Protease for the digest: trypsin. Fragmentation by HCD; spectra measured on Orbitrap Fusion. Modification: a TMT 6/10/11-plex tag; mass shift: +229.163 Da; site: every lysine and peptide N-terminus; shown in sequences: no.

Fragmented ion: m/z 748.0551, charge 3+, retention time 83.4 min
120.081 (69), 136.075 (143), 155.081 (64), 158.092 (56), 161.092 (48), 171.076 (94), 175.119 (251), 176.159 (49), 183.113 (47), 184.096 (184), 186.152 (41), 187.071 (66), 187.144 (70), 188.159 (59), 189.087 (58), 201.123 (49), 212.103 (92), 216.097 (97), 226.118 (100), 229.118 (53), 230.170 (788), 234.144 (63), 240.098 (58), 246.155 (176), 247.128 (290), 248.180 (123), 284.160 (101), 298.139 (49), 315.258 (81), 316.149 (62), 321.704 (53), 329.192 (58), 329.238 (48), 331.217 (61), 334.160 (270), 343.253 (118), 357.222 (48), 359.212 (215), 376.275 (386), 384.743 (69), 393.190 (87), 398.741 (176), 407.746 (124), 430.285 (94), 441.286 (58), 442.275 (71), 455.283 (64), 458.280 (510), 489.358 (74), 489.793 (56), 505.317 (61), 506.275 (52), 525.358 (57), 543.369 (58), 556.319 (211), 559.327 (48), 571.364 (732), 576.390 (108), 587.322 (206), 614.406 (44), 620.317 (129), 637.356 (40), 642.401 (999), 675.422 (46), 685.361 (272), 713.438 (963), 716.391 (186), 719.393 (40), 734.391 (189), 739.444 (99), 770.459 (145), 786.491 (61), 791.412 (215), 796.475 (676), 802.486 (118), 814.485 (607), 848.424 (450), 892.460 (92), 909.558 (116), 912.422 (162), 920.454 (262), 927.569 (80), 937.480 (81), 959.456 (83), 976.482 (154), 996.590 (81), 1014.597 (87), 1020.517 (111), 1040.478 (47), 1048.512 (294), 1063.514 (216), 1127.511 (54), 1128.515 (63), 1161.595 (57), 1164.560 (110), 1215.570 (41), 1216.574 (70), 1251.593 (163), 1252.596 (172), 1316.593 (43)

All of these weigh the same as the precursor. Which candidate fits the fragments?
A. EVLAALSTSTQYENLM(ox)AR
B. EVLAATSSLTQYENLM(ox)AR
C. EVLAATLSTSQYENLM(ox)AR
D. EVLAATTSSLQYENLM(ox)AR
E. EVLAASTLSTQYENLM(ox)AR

C
Counting the matched b and y ions gives 13 for A, 13 for B, 16 for C, 13 for D and 13 for E.

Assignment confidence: 99%
Fragment matches:
| m/z | ion |
|---|---|
| 136.075 | immonium Y |
| 158.092 | y1-NH3 |
| 161.092 | int(ST-CO) |
| 171.076 | int(ST-H2O) |
| 175.119 | y1 |
| 183.113 | int(LS-H2O) |
| 189.087 | int(ST) |
| 201.123 | int(LS) |
| 216.097 | int(SQ) |
| 230.170 | cleaved tag |
| 246.155 | y2 |
| 329.192 | y3-CH4SO |
| 331.217 | a1 |
| 359.212 | b1 |
| 393.190 | y3 |
| 430.285 | a2 |
| 442.275 | y4-CH4SO |
| 458.280 | b2 |
| 506.275 | y4 |
| 543.369 | a3 |
| 556.319 | y5-CH4SO |
| 571.364 | b3 |
| 614.406 | a4 |
| 620.317 | y5 |
| 642.401 | b4 |
| 685.361 | y6-CH4SO |
| 713.438 | b5 |
| 786.491 | a6 |
| 796.475 | b6-H2O |
| 814.485 | b6 |
| 848.424 | y7-CH4SO |
| 909.558 | b7-H2O |
| 912.422 | y7 |
| 927.569 | b7 |
| 976.482 | y8-CH4SO |
| 996.590 | b8-H2O |
| 1014.597 | b8 |
| 1040.478 | y8 |
| 1063.514 | y9-CH4SO |
| 1127.511 | y9 |
| 1128.515 | y9 isotope |
| 1164.560 | y10-CH4SO |
| 1251.593 | y11-CH4SO |
| 1252.596 | y11-CH4SO isotope |